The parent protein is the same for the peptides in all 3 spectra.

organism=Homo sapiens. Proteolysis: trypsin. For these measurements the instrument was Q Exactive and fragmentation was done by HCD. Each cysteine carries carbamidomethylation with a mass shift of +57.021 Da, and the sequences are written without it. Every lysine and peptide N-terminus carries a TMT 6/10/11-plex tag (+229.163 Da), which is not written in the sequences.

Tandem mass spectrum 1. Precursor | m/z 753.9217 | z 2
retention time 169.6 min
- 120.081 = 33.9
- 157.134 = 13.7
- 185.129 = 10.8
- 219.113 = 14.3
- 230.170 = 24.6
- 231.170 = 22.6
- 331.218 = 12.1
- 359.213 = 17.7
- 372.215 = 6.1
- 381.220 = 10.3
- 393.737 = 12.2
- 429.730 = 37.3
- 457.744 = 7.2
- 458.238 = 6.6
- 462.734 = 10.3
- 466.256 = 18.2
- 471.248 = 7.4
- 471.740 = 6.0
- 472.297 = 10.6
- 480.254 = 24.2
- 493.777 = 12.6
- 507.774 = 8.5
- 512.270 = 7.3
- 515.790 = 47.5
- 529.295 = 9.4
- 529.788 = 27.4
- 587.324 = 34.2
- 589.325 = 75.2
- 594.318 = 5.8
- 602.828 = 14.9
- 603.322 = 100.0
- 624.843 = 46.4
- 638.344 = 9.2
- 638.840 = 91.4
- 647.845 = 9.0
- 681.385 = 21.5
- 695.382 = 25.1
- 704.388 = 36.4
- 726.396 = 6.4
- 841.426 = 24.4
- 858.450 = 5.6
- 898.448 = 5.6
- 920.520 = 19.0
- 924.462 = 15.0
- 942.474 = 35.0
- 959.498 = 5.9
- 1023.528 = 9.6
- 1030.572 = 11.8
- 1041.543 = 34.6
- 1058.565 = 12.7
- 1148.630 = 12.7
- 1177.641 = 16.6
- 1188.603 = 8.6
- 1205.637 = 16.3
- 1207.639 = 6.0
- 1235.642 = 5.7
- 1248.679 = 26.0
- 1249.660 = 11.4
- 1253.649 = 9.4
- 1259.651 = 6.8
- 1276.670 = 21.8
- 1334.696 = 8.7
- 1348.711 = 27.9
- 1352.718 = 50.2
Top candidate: ELDRDTVFALV
P(correct): 0.99
Peak labels: {"120.081": "imm. F", "157.134": "internal AL-CO", "185.129": "internal AL", "219.113": "internal FA", "230.170": "intact tag", "231.170": "y2+", "331.218": "a1+", "359.213": "b1+", "429.730": "b5++", "471.248": "b6-H2O++", "471.740": "b6-NH3++", "472.297": "b2+", "480.254": "b6++", "529.788": "b7++", "587.324": "b3+", "594.318": "b8-H2O++", "603.322": "b8++", "638.840": "b9++", "695.382": "b10++", "726.396": "b4-NH3+", "841.426": "b5-NH3+", "858.450": "b5+", "920.520": "y8+", "942.474": "b6-NH3+", "959.498": "b6+", "1030.572": "a7+", "1041.543": "b7-NH3+", "1058.565": "b7+", "1148.630": "y10+", "1177.641": "a8+", "1188.603": "b8-NH3+", "1205.637": "b8+", "1248.679": "a9+", "1259.651": "b9-NH3+", "1276.670": "b9+"}

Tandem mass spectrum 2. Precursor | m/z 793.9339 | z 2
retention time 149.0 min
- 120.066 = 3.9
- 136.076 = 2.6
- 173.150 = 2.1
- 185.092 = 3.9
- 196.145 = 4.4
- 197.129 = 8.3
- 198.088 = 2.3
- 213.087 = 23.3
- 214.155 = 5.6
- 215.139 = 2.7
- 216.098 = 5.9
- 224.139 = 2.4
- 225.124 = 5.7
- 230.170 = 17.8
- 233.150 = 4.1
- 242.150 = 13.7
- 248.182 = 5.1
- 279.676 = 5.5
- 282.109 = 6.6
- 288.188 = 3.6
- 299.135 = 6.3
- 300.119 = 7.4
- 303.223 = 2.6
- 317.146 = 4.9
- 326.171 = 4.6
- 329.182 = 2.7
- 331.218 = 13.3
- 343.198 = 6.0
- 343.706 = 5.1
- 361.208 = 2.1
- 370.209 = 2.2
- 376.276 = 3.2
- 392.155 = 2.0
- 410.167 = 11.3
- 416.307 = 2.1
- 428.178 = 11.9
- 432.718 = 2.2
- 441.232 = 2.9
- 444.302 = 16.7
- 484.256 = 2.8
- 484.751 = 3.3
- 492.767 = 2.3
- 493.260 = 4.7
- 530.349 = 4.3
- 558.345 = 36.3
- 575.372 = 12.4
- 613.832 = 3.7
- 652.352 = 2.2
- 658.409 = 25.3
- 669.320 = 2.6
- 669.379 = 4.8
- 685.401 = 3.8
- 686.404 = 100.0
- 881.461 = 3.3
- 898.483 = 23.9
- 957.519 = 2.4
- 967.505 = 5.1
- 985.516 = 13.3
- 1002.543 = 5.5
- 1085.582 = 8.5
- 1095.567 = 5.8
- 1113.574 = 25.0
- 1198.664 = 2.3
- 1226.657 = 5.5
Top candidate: TLNQPDSQLQLT
P(correct): 0.99
Peak labels: {"120.066": "y1+", "185.092": "internal PD-CO", "198.088": "internal SQ-H2O", "213.087": "internal PD", "214.155": "internal QL-CO", "215.139": "y2-H2O+", "216.098": "internal SQ", "230.170": "intact tag", "233.150": "y2+", "242.150": "internal QL", "282.109": "internal PDS-H2O", "300.119": "internal PDS", "303.223": "a1+", "329.182": "internal SQL", "331.218": "b1+", "343.198": "y3-H2O+", "361.208": "y3+", "370.209": "internal QLQ", "416.307": "a2+", "428.178": "internal QPDS", "444.302": "b2+", "530.349": "a3+", "558.345": "b3+", "658.409": "a4+", "669.320": "internal PDSQLQ", "669.379": "b4-NH3+", "686.404": "b4+", "881.461": "b6-NH3+", "898.483": "b6+", "957.519": "a7+", "967.505": "b7-H2O+", "985.516": "b7+", "1085.582": "a8+", "1095.567": "b8-H2O+", "1113.574": "b8+", "1198.664": "a9+", "1226.657": "b9+"}

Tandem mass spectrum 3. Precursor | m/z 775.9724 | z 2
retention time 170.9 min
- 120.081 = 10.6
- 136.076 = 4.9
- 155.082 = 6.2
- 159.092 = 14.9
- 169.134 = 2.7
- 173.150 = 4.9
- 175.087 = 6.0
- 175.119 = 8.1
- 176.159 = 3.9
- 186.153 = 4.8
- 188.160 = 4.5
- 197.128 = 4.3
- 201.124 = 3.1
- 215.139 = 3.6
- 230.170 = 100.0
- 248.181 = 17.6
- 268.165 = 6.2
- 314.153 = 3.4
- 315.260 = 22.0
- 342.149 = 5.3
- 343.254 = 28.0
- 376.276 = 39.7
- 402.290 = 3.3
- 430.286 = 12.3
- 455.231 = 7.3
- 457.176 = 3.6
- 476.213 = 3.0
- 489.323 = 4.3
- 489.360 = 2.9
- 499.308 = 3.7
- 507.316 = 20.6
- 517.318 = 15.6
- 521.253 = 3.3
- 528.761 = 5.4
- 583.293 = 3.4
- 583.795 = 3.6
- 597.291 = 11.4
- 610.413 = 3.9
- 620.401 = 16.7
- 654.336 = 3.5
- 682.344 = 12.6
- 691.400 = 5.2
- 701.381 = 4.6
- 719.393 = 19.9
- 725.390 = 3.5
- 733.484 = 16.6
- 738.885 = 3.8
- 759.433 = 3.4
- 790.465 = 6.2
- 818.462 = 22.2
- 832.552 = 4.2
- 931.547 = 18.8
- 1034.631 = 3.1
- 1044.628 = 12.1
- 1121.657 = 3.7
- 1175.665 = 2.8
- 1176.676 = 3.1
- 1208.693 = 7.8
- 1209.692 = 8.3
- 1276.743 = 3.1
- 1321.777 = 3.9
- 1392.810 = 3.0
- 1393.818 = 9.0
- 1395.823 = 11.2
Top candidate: LSSW[Oxidation]VLLMK
P(correct): 0.90
Peak labels: {"159.092": "imm. W", "230.170": "intact tag", "315.260": "a1+", "343.254": "b1+", "376.276": "y1+", "402.290": "a2+", "430.286": "b2+", "476.213": "internal SSW[Oxidation]V", "489.323": "a3+", "499.308": "b3-H2O+", "507.316": "y2+", "517.318": "b3+", "620.401": "y3+", "691.400": "a4+", "701.381": "b4-H2O+", "719.393": "b4+", "733.484": "y4+", "790.465": "a5+", "818.462": "b5+", "832.552": "y5+", "931.547": "b6+", "1034.631": "y6+", "1044.628": "b7+", "1121.657": "y7+", "1175.665": "b8+", "1176.676": "b8+ iso1", "1208.693": "y8+", "1209.692": "y8+ iso1"}

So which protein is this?
Alpha-1-antitrypsin (SERPINA1, P01009).

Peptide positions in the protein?
TLNQPDSQLQLT (126-137), ELDRDTVFALV (199-209), LSSWVLLMK (259-267).

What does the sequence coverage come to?
8% of the sequence (32 out of 418 residues).